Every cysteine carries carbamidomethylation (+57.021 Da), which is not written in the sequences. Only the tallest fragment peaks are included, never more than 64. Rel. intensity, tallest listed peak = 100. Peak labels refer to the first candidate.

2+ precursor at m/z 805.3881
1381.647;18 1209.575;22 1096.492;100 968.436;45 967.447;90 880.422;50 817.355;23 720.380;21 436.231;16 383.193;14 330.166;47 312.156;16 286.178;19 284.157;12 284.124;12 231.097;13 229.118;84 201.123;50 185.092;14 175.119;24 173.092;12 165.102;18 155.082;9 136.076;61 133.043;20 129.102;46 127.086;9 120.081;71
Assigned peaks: 175.119 -> y1, 436.231 -> y3, 720.380 -> y6, 880.422 -> y7, 967.447 -> y8, 1096.492 -> y9, 1209.575 -> y10, 1381.647 -> y12, 229.118 -> b2, 330.166 -> b3, 312.156 -> b3-H2O, 383.193 -> b4-H2O, 201.123 -> a2, 155.082 -> int. TA-H2O, 173.092 -> int. TA, 231.097 -> int. ET, 286.178 -> int. TAL, 120.081 -> imm F, 133.043 -> imm C(cam)
Sequence: VETALESCGLNFNR (very strong, 99%)
Modified residues: only the fixed ones | Calculated monoisotopic mass: 1608.7566 Da | Mass error: +3.1 ppm | Protein match: 1-phosphatidylinositol 4,5-bisphosphate phosphodiesterase beta-3 (Plcb3, P51432) | Residues: 186-199 | Observed mass: 1608.762 Da | Residues whose order the peaks leave open: V1-E2, G9-N11, F12-N13

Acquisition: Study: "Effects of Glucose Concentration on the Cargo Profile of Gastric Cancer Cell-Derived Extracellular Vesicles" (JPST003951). Sample species: Mus musculus. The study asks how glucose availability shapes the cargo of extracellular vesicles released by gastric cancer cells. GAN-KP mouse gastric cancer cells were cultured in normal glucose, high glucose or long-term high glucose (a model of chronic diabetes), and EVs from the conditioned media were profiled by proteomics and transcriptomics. Sample details: strain: GAN-KP gastric cancer cells; material: extracellular vesicles from conditioned medium. The proteins were cleaved with trypsin. Acquired on Q Exactive.